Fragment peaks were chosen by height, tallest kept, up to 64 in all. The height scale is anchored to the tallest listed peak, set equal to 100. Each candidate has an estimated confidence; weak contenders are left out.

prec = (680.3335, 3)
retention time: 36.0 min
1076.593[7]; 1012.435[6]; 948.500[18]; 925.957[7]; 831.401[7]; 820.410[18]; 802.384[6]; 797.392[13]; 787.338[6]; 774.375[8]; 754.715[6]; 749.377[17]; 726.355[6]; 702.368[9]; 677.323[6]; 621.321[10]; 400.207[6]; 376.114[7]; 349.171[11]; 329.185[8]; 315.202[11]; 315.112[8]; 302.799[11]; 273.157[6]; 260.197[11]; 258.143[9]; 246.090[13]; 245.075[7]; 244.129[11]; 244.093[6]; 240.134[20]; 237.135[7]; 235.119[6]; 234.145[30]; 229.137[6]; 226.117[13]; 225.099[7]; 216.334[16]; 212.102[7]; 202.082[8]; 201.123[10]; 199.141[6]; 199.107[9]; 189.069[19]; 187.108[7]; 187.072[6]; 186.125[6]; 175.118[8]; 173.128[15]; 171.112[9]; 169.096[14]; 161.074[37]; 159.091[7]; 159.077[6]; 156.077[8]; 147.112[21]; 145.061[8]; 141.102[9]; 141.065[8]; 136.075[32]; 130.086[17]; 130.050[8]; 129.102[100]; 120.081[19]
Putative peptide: GMGSIAAMEDKKAGAGSKDSK
Probability: 0.99
Mods: none; Monoisotopic mass: 2037.9823 Da; Precursor neutral mass: 2037.979 Da; Stretches of unproven order: G1-M2, S4-I5, M8-D10, G14-A15, G16-K18
Fragment assignments:
1076.593[7] y11; 1012.435[6] ?; 948.500[18] y10; 925.957[7] y19++; 831.401[7] ?; 820.410[18] y9; 802.384[6] ?; 797.392[13] y16++; 787.338[6] ?; 774.375[8] ?; 754.715[6] ?; 749.377[17] y8; 726.355[6] y14++; 702.368[9] ?; 677.323[6] ?; 621.321[10] y6; 400.207[6] ?; 376.114[7] int. MED; 349.171[11] y3; 329.185[8] ?; 315.202[11] ?; 315.112[8] b4-H2O; 302.799[11] ?; 273.157[6] int. GSK; 260.197[11] ?; 258.143[9] int. GSI; 246.090[13] b3; 245.075[7] ?; 244.129[11] ?; 244.093[6] ?; 240.134[20] int. GSI-H2O; 237.135[7] ?; 235.119[6] ?; 234.145[30] y2; 229.137[6] ?; 226.117[13] ?; 225.099[7] ?; 216.334[16] ?; 212.102[7] ?; 202.082[8] ?; 201.123[10] ?; 199.141[6] ?; 199.107[9] ?; 189.069[19] b2; 187.108[7] ?; 187.072[6] ?; 186.125[6] ?; 175.118[8] ?; 173.128[15] ?; 171.112[9] ?; 169.096[14] ?; 161.074[37] a2; 159.091[7] ?; 159.077[6] ?; 156.077[8] ?; 147.112[21] y1; 145.061[8] ?; 141.102[9] ?; 141.065[8] ?; 136.075[32] ?; 130.086[17] y1-NH3; 130.050[8] ?; 129.102[100] y1-H2O; 120.081[19] ?

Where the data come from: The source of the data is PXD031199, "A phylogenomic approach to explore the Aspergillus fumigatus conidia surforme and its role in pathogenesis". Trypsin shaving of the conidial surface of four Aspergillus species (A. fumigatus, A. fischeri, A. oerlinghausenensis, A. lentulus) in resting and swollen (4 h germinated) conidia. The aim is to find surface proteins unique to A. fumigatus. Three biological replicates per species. Sample conditions: material: conidial surface peptides (trypsin shaving); medium: potato dextrose agar. Proteins were subjected to digestion with trypsin. Recorded on Q Exactive HF.